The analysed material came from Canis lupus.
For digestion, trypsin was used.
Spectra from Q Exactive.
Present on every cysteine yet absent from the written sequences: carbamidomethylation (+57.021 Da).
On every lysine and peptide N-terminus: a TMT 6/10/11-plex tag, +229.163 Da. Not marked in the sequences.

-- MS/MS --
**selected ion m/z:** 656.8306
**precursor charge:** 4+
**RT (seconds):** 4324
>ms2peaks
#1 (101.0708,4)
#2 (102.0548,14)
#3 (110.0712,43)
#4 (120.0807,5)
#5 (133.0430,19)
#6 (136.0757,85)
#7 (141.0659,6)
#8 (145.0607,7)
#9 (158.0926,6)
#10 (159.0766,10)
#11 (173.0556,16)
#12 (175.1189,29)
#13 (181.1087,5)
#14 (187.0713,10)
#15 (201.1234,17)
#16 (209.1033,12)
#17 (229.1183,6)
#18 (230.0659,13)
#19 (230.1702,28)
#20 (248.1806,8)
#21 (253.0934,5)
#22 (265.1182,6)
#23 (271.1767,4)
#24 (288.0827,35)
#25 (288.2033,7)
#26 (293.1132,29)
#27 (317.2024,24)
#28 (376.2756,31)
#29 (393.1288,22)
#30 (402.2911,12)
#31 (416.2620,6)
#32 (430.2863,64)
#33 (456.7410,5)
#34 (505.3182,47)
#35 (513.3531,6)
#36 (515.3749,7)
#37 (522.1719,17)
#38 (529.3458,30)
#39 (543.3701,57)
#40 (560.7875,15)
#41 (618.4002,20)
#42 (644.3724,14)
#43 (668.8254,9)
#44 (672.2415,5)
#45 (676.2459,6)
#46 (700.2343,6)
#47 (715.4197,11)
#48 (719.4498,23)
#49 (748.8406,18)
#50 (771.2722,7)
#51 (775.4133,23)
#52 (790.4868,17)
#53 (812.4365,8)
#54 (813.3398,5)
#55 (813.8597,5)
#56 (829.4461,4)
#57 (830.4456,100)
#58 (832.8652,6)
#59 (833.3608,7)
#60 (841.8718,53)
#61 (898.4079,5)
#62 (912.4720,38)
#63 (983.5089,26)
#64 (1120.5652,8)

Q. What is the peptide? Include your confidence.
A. SLLNGDIGECTDHAHMDLQLR [90%]

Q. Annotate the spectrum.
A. Q immonium = 101.0708, E immonium = 102.0548, H immonium = 110.0712, C(cam) immonium = 133.0430, int. GD-CO = 145.0607, y1-NH3 = 158.0926, int. GE-CO = 159.0766, int. GD = 173.0556, y1 = 175.1189, int. HA-CO = 181.1087, int. GE = 187.0713, int. DI-CO = 201.1234, int. HA = 209.1033, int. DI = 229.1183, cleaved tag = 230.1702, int. DH = 253.0934, y2-NH3 = 271.1767, y2 = 288.2033, b1 = 317.2024, a2 = 402.2911, y3 = 416.2620, b2 = 430.2863, y7 2+ = 456.7410, a3 = 515.3749, y4 = 529.3458, b3 = 543.3701, y9 2+ = 560.7875, y5 = 644.3724, y11 2+ = 668.8254, y12 2+ = 748.8406, y6 = 775.4133, b6-NH3 = 812.4365, y14-H2O 2+ = 832.8652, y14-NH3 2+ = 833.3608, y14 2+ = 841.8718, y15 2+ = 898.4079, y7 = 912.4720, y8 = 983.5089, y9 = 1120.5652